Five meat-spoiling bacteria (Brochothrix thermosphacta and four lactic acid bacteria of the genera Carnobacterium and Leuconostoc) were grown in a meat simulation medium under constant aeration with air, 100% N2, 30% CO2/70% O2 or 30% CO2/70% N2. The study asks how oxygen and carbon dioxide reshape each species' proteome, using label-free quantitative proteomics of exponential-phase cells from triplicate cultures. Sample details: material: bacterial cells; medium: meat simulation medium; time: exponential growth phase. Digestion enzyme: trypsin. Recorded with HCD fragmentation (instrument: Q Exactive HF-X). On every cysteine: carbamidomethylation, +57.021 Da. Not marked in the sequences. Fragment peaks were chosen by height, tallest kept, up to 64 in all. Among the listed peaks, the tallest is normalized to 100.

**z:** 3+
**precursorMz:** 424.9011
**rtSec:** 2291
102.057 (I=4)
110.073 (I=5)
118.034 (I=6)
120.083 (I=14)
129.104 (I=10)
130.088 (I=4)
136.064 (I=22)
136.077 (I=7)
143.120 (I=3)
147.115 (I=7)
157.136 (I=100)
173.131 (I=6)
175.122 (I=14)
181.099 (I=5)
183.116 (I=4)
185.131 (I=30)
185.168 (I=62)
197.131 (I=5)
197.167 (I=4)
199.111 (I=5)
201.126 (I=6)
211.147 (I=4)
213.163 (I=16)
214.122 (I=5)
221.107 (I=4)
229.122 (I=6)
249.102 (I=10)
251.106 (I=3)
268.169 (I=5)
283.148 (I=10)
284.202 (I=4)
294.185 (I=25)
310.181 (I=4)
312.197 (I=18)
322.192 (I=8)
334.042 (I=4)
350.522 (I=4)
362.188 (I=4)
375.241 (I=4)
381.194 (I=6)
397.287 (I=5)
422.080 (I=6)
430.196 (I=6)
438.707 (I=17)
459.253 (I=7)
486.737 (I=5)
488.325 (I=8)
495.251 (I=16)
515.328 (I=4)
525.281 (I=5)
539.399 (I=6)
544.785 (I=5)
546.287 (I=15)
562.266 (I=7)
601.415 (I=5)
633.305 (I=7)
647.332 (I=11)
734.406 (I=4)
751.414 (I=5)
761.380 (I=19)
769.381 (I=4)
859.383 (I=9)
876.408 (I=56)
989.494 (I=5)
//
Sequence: AIVIDNTSHFR
Match confidence: secure, 99%
Mods: none | Calculated monoisotopic mass: 1271.6622 Da | Taxon: Brochothrix thermosphacta | Cleavage: one end was not made by the enzyme
What each peak is:
110.07 → imm H
120.08 → imm F
157.14 → a2
175.12 → y1
185.13 → b2
185.17 → internal IV-CO
201.13 → internal ID-CO
213.16 → internal IV
229.12 → internal ID
284.20 → b3
322.19 → y2
381.19 → y6++
397.29 → b4
430.20 → y7-NH3++
438.71 → y7++
459.25 → y3
486.74 → y8-NH3++
495.25 → y8++
544.79 → y9++
546.29 → y4
647.33 → y5
761.38 → y6
859.38 → y7-NH3
876.41 → y7
989.49 → y8